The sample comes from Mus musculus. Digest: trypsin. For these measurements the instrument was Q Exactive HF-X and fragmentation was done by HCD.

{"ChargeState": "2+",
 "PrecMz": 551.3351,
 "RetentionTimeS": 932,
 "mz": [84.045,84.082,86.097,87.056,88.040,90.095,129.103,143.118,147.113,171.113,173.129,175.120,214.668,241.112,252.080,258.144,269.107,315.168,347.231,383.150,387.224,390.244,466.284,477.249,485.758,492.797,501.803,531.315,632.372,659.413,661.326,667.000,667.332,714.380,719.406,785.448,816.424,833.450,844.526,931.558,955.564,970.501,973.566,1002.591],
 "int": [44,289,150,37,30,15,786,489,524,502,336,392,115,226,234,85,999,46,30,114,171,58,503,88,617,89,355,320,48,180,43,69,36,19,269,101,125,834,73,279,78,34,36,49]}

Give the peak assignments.
147.113 (y1); 347.231 (y3); 531.315 (y5); 659.413 (y6); 844.526 (y8); 931.558 (y9); 466.284 (y9++); 1002.591 (y10); 501.803 (y10++); 171.113 (b2); 258.144 (b3); 315.168 (b4); 955.564 (b10); 129.103 (y1-H2O); 492.797 (y10-H2O++); 143.118 (a2); 84.082 (immonium K-NH3); 86.097 (immonium L/I)

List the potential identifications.
VASGKKPSSIK
Confidence: confident
Close rivals: none close
Looks chimeric with: MHNSEISKR, charge 2, m/z 551.28; its peaks: 175.120 (y1); 269.107 (b2); 383.150 (b3); 632.372 (y5); 719.406 (y6); 833.450 (y7)